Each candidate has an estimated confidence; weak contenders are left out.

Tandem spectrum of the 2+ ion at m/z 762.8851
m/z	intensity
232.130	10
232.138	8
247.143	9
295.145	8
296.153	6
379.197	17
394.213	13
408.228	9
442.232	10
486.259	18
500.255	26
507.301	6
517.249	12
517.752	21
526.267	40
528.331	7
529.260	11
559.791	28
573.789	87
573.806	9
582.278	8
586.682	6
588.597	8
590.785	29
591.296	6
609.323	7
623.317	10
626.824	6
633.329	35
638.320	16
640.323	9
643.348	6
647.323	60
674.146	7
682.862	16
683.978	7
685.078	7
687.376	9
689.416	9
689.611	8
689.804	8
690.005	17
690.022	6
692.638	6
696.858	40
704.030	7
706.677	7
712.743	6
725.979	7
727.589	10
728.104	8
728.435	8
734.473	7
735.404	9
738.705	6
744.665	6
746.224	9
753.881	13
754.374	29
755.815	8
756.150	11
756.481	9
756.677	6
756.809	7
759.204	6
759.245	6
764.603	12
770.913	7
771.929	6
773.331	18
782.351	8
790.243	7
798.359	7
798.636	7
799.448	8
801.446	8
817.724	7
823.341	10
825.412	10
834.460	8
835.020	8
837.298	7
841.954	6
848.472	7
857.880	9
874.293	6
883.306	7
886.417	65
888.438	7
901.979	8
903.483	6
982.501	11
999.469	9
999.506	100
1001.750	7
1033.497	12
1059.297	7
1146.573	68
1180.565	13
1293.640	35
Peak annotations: 232.130 [y2 +VN], 379.197 [y3 +F], 526.267 [y4 +F], 442.232 [b4], 529.260 [b5 +S], 773.331 [b7 +DE], 886.417 [b8 +L], 999.506 [b9 +I], 500.255 [b9(2+)], 1146.573 [b10 +F], 573.789 [b10(2+)], 1293.640 [b11 +F], 647.323 [b11(2+)], 696.858 [b12(2+) +V], 735.404 [y6-NH3], 638.320 [b11-H2O(2+)], 753.881 [p-H2O(2+)], 754.374 [p-NH3(2+)], 247.143 [int FV], 295.145 [int FF], 394.213 [int FFV], 408.228 [int IFF], 507.301 [int IFFV]
Shortlist:
#1 PSKESDELIFFVN (very strong, 99%)
Modifications: none
Chemical formula: C70H105N15O23
Monoisotopic mass: 1523.7508 Da
Bonds covered: 8 of 12
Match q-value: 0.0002

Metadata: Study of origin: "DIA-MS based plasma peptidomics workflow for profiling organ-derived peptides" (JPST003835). Sample organism: Mus musculus. Sample details: material: liver; extract: endogenous peptide extract. The spectra come from peptides that were not subjected to protease digestion. Which instrument? timsTOF HT.